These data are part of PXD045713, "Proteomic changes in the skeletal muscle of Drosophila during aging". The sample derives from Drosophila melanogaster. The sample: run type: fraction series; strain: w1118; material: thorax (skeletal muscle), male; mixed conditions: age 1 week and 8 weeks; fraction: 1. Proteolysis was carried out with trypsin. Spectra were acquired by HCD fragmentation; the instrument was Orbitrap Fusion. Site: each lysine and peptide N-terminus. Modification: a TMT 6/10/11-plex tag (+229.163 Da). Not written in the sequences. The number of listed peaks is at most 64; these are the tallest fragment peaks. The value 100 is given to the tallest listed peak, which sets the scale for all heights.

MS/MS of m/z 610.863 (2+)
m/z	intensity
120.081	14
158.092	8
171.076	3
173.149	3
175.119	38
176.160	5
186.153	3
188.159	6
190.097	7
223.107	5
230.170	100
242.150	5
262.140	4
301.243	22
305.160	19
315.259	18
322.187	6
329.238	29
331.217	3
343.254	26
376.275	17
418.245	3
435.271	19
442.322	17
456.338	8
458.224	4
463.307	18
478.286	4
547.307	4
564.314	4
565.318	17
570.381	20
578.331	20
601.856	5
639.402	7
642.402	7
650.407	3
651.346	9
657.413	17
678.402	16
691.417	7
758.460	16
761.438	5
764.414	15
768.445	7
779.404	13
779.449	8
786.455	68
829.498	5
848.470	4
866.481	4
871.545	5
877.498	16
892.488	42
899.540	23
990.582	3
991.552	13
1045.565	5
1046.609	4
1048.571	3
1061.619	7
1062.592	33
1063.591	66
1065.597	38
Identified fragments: 175.119: y1+ +R; 322.187: y2+ +F; 435.271: y3+ +I; 564.314: y4+ +E; 651.346: y5+ +S; 779.404: y6+ +Q; 892.488: y7+ +L; 329.238: b1+ +V; 442.322: b2+ +L; 570.381: b3+ +Q; 657.413: b4+ +S; 786.455: b5+ +E; 899.540: b6+ +I; 1046.609: b7+ +F; 158.092: y1-NH3+; 305.160: y2-NH3+; 418.245: y3-NH3+; 639.402: b4-H2O+; 768.445: b5-H2O+; 301.243: a1+; 758.460: a5+; 871.545: a6+; 601.856: p-H2O++; 242.150: internal LQ; 458.224: internal LQSE; 120.081: imm F; 230.170: whole tag
Possible peptides:
1. VLQSEIFR, 0.99
Formula: C53[13C]4H94N13[15N]O15
Intensity explained: 55%